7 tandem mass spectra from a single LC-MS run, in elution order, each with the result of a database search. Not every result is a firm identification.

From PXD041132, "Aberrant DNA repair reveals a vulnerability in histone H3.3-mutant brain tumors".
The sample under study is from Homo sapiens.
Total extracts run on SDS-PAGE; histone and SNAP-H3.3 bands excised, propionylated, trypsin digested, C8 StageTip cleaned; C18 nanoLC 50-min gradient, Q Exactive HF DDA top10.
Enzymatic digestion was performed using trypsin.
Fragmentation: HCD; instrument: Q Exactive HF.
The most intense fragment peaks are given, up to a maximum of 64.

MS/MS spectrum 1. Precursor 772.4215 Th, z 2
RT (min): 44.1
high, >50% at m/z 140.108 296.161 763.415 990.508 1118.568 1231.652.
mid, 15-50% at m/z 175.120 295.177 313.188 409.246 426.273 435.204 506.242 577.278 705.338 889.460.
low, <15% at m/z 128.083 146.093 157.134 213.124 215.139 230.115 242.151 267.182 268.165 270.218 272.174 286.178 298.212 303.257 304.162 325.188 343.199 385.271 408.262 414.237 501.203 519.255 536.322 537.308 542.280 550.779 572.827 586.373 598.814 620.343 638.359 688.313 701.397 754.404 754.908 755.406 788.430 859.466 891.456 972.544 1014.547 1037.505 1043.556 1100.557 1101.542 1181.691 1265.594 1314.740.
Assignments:
175.120,y1 +R
304.162,y2 +E
435.204,y3 +M
506.242,y4 +A
577.278,y5 +A
705.338,y6 +Q
889.460,y7 +K(+56.03)
990.508,y8 +T
1118.568,y9 +Q
1231.652,y10 +L
313.188,b2 +QK(+56.03)
426.273,b3 +L
688.313,y6-NH3
1100.557,y9-H2O
1101.542,y9-NH3
550.779,y9-H2O++
295.177,b2-H2O
296.161,b2-NH3
408.262,b3-H2O
409.246,b3-NH3
536.322,b4-H2O
537.308,b4-NH3
638.359,b5-NH3
763.415,precursor-H2O++
230.115,int QT
242.151,int LQ
268.165,int TK(+56.03)-H2O
270.218,int K(+56.03)L-CO
286.178,int TK(+56.03)
298.212,int K(+56.03)L
325.188,int LQT-H2O
343.199,int LQT
414.237,int QTK(+56.03)
Peptide call: QK(+56.03)LQTK(+56.03)QAAMER - very likely, 90%
Calculated monoisotopic mass: 1542.8188 Da | Mass error: +6.2 ppm | Matched intensity: 73%

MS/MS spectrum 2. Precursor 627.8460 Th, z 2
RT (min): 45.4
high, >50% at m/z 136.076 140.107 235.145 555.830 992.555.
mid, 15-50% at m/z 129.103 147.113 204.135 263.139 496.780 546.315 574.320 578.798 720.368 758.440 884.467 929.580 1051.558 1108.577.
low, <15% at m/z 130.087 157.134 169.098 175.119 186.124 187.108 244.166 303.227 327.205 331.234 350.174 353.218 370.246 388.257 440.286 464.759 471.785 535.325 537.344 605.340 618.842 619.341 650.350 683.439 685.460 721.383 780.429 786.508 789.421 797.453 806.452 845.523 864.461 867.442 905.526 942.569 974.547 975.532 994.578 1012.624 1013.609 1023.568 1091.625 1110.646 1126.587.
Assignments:
147.113,y1 +K
204.135,y2 +G
388.257,y3 +K(+56.03)
535.325,y4 +F
650.350,y5 +D
806.452,y6 +R
905.526,y7 +V
992.555,y8 +S
496.780,y8++
1091.625,y9 +V
546.315,y9++
263.139,b2 +YV
350.174,b3 +S
605.340,b5 +VR
720.368,b6 +D
867.442,b7 +F
1051.558,b8 +K(+56.03)
1108.577,b9 +G
129.103,y1-H2O
130.087,y1-NH3
186.124,y2-H2O
187.108,y2-NH3
370.246,y3-H2O
789.421,y6-NH3
974.547,y8-H2O
975.532,y8-NH3
235.145,a2
1023.568,a8
618.842,precursor-H2O++
136.076,imm. Y
619.341,precursor-H2O++ 13C
Peptide call: YVSVRDFK(+56.03)GK - very likely, 90%
Calculated monoisotopic mass: 1253.6768 Da | Mass error: +0.5 ppm | Matched intensity: 60%

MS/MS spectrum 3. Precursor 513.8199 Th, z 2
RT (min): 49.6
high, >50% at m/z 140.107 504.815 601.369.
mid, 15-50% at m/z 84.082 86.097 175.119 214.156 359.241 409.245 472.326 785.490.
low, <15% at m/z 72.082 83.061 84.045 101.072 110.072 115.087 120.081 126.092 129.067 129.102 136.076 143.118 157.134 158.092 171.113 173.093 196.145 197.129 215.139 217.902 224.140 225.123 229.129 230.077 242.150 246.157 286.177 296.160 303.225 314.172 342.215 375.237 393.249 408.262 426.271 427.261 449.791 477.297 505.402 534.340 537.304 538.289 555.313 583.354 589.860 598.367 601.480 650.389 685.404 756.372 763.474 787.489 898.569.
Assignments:
175.119,y1 +R
246.157,y2 +A
359.241,y3 +L
472.326,y4 +I
601.369,y5 +E
785.490,y6 +K(+56.03)
393.249,y6++
898.569,y7 +L
449.791,y7++
242.150,b2 +QL
426.271,b3 +K(+56.03)
555.313,b4 +E
158.092,y1-NH3
229.129,y2-NH3
342.215,y3-NH3
583.354,y5-H2O
224.140,b2-H2O
225.123,b2-NH3
408.262,b3-H2O
409.245,b3-NH3
537.304,b4-H2O
538.289,b4-NH3
650.389,b5-H2O
763.474,b6-H2O
101.072,a1
214.156,a2
504.815,precursor-H2O++
286.177,int K(+56.03)E-CO
296.160,int K(+56.03)E-H2O
314.172,int K(+56.03)E
84.045,imm. E-H2O
86.097,imm. L/I
Peptide call: QLK(+56.03)EILAR - very likely, 90%
Calculated monoisotopic mass: 1025.6233 Da | Mass error: +1.9 ppm | Matched intensity: 69%

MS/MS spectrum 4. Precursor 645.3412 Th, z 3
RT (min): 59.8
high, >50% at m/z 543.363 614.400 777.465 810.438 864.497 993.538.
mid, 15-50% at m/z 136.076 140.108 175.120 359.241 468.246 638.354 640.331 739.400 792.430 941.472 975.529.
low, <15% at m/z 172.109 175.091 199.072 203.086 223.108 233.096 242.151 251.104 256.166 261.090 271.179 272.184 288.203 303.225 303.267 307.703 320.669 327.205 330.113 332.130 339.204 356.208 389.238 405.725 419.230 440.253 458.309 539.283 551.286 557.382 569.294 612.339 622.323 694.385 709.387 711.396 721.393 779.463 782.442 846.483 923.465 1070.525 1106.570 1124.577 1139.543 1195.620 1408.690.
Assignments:
175.120,y1 +R
288.203,y2 +L
359.241,y3 +A
543.363,y4 +K(+56.03)
272.184,y4++
614.400,y5 +A
307.703,y5++
777.465,y6 +Y
389.238,y6++
864.497,y7 +S
993.538,y8 +E
1124.577,y9 +M
1195.620,y10 +A
440.253,b4
569.294,b5 +E
640.331,b6 +A
320.669,b6++
739.400,b7 +V
810.438,b8 +A
405.725,b8++
941.472,b9 +M
1070.525,b10 +E
271.179,y2-NH3
846.483,y7-H2O
975.529,y8-H2O
1106.570,y9-H2O
551.286,b5-H2O
622.323,b6-H2O
721.393,b7-H2O
792.430,b8-H2O
923.465,b9-H2O
1139.543,b11-H2O
612.339,a6
782.442,a8
175.091,int AM-CO
203.086,int AM
223.108,int SY-CO
233.096,int ME-CO
242.151,int GK(+56.03)
251.104,int SY
256.166,int AK(+56.03)
261.090,int ME
327.205,int AK(+56.03)A
332.130,int AME
339.204,int PGK(+56.03)
419.230,int YAK(+56.03)
468.246,int PGK(+56.03)E
539.283,int PGK(+56.03)EA
638.354,int PGK(+56.03)EAV
136.076,imm. Y
Peptide call: TPGK(+56.03)EAVAMESYAK(+56.03)ALR - toss-up, 55%

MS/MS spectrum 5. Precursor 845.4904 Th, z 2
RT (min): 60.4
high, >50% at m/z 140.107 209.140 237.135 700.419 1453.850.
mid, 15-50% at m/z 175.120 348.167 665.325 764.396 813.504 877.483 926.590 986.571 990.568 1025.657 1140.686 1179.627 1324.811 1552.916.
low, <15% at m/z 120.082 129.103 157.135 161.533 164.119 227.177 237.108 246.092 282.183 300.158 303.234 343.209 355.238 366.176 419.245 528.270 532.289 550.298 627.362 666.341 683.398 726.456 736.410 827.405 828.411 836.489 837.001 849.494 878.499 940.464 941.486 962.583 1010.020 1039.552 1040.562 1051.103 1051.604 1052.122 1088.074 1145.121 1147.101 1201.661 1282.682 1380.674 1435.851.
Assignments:
175.120,y1 +R
419.245,y3 +IM
700.419,y5 +PK(+56.03)
813.504,y6 +I
926.590,y7 +L
1025.657,y8 +V
1140.686,y9 +D
1324.811,y10 +K(+56.03)
1453.850,y11 +E
1552.916,y12 +V
237.135,b2 +HV
366.176,b3 +E
550.298,b4 +K(+56.03)
665.325,b5 +D
764.396,b6 +V
877.483,b7 +L
990.568,b8 +I
683.398,y5-NH3
1435.851,y11-H2O
348.167,b3-H2O
532.289,b4-H2O
627.362,b10-H2O++
209.140,a2
836.489,precursor-H2O++
227.177,int LI
282.183,int PK(+56.03)
300.158,int K(+56.03)D
528.270,int VEK(+56.03)D
Peptide call: HVEK(+56.03)DVLIPK(+56.03)IMR - very likely, 90%
Calculated monoisotopic mass: 1688.9647 Da | Mass error: +0.9 ppm | Matched intensity: 71%

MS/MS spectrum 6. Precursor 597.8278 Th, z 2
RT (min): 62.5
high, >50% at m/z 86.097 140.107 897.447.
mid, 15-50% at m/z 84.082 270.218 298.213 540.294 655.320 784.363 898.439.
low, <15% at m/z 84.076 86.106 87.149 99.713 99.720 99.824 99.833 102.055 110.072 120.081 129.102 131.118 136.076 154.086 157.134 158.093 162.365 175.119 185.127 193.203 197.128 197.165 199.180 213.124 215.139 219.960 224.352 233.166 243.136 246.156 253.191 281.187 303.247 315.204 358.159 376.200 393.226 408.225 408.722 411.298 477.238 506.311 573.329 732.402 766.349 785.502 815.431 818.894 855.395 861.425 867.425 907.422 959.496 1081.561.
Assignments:
175.119,y1 +R
246.156,y2 +A
393.226,y3 +F
540.294,y4 +F
655.320,y5 +D
784.363,y6 +E
897.447,y7 +L
1081.561,y8 +K(+56.03)
298.213,b2 +LK(+56.03)
411.298,b3 +L
158.093,y1-NH3
376.200,y3-NH3
766.349,y6-H2O
281.187,b2-NH3
270.218,a2
215.139,int LE-CO
243.136,int LE
358.159,int LED
86.097,imm. L/I
102.055,imm. E
120.081,imm. F
Peptide call: LK(+56.03)LEDFFAR - very likely, 90%
Calculated monoisotopic mass: 1193.6445 Da | Mass error: -2.9 ppm | Matched intensity: 60%

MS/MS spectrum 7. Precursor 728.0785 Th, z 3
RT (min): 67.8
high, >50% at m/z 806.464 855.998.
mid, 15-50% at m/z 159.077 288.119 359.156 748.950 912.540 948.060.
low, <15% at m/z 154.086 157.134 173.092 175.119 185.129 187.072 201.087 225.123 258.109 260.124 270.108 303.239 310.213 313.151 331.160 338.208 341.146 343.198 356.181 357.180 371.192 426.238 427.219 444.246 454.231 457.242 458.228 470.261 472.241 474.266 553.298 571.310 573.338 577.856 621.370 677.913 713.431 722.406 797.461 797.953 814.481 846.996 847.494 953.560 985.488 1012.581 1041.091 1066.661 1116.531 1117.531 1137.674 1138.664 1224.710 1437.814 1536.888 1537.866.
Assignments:
175.119,y1 +R
474.266,y3 +K(+56.03)D
573.338,y4 +V
814.481,y6 +QL
577.856,y9++ +ALR
621.370,y10++ +S
677.913,y11++ +L
713.431,y12++ +A
748.950,y13++ +A
806.464,y14++ +D
855.998,y15++ +V
912.540,y16++ +I
948.060,y17++ +A
1012.581,y18++ +E
1041.091,y19++ +G
159.077,b2 +TG
288.119,b3 +E
359.156,b4 +A
472.241,b5 +I
571.310,b6 +V
457.242,y3-NH3
953.560,y7-NH3
1137.674,y9-NH3
1224.710,y10-NH3
797.953,y14-NH3++
846.996,y15-H2O++
270.108,b3-H2O
341.146,b4-H2O
454.231,b5-H2O
553.298,b6-H2O
260.124,a3
331.160,a4
444.246,a5
722.406,precursor-NH3+++
157.134,int AI-CO
173.092,int EA-CO
185.129,int AI
187.072,int GE
201.087,int EA
258.109,int GEA
343.198,int AALS
357.180,int VDAA
371.192,int GEAI
847.494,y15-H2O++ 13C
Peptide call: TGEAIVDAALSALRQLVK(+56.03)DR - very likely, 90%
Calculated monoisotopic mass: 2181.2117 Da | Mass error: +0.9 ppm | Matched intensity: 93%